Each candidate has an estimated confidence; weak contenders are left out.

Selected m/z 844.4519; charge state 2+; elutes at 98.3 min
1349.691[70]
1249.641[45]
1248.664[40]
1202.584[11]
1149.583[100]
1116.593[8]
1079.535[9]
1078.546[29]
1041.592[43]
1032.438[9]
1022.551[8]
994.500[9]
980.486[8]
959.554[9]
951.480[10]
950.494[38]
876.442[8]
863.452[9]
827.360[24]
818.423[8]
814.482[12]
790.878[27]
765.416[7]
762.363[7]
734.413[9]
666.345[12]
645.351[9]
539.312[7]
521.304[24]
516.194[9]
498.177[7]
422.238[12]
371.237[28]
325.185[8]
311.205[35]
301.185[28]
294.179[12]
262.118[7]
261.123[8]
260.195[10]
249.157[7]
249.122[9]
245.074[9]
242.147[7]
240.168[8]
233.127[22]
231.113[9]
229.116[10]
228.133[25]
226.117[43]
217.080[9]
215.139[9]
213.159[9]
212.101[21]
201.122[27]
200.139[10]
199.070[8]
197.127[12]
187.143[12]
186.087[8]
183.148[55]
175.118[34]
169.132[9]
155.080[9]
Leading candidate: AGPITVAQSESYLPVR
Confidence: confident
Elemental formula: C75H122N20O24; Calculated mass: 1686.8941 Da; Backbone bonds with an ion: 10 of 15
Ions assigned:
- 175.118: y1
- 226.117: b3
- 371.237: y3
- 422.238: b5-H2O
- 521.304: b6-H2O
- 539.312: b6
- 666.345: y12-H2O++
- 734.413: y6
- 863.452: y7
- 950.494: y8
- 1078.546: y9
- 1149.583: y10
- 1248.664: y11
- 1349.691: y12

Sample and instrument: Enzyme used for proteolysis: trypsin. Acquisition: HCD on Q Exactive.